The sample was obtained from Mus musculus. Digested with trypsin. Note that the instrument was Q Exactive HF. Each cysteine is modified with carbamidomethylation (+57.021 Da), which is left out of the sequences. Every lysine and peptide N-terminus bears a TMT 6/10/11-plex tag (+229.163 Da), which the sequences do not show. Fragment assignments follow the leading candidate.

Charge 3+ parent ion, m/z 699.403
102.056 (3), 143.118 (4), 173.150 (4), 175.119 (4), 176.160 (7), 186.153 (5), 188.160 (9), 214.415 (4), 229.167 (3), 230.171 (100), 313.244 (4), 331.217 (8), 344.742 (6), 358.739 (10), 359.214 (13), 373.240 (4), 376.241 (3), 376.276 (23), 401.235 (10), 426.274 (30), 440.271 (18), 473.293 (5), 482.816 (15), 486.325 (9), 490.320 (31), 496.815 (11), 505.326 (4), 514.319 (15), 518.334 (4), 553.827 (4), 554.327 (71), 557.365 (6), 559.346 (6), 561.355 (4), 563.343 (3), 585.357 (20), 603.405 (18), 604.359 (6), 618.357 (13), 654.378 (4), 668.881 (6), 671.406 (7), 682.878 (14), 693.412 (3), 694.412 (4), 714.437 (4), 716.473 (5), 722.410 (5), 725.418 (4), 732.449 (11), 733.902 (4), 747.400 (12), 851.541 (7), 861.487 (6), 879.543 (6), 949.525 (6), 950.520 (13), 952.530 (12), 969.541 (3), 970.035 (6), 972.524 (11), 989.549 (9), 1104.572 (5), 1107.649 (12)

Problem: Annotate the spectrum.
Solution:
102.056: immonium E
230.171: whole tag
331.217: a1
358.739: b2 2+
359.214: b1
376.276: y1
440.271: b3 2+
473.293: y2-NH3
490.320: y2
496.815: b4 2+
554.327: b5 2+
603.405: y3
618.357: b6 2+
682.878: b7 2+
714.437: y4-H2O
716.473: b2
732.449: y4
747.400: b8 2+
851.541: a3
861.487: y5
879.543: b3
972.524: y6-NH3
989.549: y6
1104.572: y7
1107.649: b5

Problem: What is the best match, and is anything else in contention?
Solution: EKYIDQEELNK, confident

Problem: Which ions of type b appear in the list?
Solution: b1, b2, b3, b4, b5, b6, b7 and b8.